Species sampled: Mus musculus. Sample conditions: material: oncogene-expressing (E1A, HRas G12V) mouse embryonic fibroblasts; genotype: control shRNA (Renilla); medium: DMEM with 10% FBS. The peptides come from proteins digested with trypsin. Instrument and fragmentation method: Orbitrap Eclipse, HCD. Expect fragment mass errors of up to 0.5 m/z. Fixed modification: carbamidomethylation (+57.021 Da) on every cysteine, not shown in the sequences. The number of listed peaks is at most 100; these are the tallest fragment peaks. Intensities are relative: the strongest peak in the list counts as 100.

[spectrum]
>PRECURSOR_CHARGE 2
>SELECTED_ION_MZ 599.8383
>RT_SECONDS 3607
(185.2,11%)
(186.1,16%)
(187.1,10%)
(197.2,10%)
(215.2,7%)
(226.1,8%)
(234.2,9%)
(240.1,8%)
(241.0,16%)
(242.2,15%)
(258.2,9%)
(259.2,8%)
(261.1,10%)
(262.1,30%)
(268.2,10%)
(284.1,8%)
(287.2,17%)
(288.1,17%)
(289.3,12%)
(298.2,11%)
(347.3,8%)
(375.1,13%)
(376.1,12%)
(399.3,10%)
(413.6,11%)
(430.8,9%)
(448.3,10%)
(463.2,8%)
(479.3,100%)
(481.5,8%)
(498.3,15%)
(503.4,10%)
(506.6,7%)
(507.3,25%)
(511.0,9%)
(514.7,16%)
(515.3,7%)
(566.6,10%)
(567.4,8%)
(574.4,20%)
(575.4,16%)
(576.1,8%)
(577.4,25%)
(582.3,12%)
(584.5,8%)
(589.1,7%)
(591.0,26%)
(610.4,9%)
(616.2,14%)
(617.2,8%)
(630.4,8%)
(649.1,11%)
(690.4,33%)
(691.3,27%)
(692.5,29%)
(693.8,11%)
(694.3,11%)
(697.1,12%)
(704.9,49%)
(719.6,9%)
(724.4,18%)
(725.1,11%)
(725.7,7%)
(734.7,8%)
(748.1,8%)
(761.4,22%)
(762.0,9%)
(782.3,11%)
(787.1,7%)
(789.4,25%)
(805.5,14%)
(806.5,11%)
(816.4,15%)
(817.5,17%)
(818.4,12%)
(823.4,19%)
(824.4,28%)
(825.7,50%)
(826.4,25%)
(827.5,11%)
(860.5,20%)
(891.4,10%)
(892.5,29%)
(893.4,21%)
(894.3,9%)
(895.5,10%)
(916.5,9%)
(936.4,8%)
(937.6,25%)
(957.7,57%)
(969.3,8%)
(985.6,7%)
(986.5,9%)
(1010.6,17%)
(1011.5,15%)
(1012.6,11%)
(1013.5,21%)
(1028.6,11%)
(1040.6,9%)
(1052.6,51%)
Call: VAAPAVLN[Deamidated]DISK
Est. probability: 0.90
Precursor mass error: +1.3 ppm
Share of listed intensity explained: 26%
Cleavages seen: 9 of 11
Precursor neutral mass: 1197.662 Da
Order not shown by the fragments: V1-A2, N8-D9
What each peak is: y2 234.2, b3 242.2, y3 347.3, y8^2 430.8, y9^2 479.3, y5 577.4, precursor-H2O^2 591.0, y6 690.4, y7 789.4, y8 860.5, y9 957.7, y10-H2O 1010.6, y10 1028.6, b11 1052.6